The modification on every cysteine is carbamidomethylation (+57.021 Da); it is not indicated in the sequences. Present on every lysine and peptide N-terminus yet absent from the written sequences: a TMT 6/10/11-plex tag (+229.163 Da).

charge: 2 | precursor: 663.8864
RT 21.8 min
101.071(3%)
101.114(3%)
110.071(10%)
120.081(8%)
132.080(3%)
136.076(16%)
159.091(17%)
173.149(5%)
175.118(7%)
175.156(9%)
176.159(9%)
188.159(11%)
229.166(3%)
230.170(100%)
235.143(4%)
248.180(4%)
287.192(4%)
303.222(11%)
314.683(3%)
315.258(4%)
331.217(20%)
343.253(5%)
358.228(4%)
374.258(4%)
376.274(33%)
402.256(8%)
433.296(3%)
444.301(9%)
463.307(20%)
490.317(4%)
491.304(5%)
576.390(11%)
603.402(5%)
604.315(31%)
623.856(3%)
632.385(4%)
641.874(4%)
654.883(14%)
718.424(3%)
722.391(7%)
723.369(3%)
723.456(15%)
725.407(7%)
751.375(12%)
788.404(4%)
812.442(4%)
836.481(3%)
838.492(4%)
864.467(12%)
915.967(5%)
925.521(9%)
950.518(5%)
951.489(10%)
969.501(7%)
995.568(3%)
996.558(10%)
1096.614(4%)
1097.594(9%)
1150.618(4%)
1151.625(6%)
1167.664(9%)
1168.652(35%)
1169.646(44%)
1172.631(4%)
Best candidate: TASDFLSK
Posterior probability: 0.80
Other possibilities: TASDFISK, probability 0.20
Observed mass: 1325.758 Da
Peak annotations for the leading candidate: y(1) at 376.27, y(2) at 463.31, y(3) at 576.39, y(4) at 723.46, y(5) at 838.49, y(6) at 925.52, y(7) at 996.56, b(1) at 331.22, b(2) at 402.26, b(4) at 604.32, b(5) at 751.38, b(6) at 864.47, b(7) at 951.49, a(1) at 303.22, a(2) at 374.26, p-18^2 at 654.88, imm. F at 120.08, cleaved tag at 230.17

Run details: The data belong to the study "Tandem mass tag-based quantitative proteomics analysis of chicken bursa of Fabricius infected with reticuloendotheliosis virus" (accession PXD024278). The origin of the sample is Gallus gallus. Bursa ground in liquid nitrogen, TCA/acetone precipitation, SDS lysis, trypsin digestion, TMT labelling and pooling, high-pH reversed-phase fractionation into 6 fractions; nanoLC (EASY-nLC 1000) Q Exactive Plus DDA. Conditions of this sample: strain: specific-pathogen-free chicken; material: bursa of Fabricius; fraction: 5. Protease for the digest: trypsin. Fragmentation: HCD; instrument: Q Exactive Plus.